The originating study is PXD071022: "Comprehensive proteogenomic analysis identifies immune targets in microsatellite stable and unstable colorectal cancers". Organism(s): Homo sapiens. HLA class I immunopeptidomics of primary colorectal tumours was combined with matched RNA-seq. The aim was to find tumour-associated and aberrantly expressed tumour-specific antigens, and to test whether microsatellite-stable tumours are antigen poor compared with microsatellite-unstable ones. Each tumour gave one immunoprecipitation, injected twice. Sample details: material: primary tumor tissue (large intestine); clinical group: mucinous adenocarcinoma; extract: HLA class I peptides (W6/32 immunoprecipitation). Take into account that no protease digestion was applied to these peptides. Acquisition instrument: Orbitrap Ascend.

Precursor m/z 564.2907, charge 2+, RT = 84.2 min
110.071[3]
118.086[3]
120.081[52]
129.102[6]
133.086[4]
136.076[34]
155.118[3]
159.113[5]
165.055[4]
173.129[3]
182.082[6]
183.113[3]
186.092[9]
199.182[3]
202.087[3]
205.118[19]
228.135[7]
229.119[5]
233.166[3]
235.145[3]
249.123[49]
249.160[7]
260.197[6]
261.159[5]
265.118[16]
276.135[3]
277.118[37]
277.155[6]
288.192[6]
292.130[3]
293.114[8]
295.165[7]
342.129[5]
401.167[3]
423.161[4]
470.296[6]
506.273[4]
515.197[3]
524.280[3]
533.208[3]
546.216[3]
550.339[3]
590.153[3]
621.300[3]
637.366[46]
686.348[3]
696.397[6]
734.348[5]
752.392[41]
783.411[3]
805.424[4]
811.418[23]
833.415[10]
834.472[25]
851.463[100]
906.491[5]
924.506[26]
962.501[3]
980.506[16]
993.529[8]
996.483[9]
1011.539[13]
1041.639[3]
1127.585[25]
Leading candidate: FEVDSRVYL, high, 99%
Mods: none
Molecular formula: C52H78N12O16
Theoretical neutral mass: 1126.5659 Da
Error: +0.9 ppm
Intensity explained: 57%
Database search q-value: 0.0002
Observed mass: 1126.567 Da
Labelled peaks:
851.463: y7
120.081: imm. F
249.123: a2
637.366: y5
752.392: y6
277.118: b2
136.076: imm. Y
980.506: y8
833.415: b7
996.483: b8
295.165: y2
277.155: y2-H2O
229.119: int. EV
734.348: b6
506.273: int. SRVY
805.424: a7
962.501: y8-H2O
550.339: y4
Probably mixed in: KLLDPEDISV (2+), giving y1 118.086, y2 205.118, b4 470.296, b6 696.397, b7 811.418, b8 924.506, b9 1011.539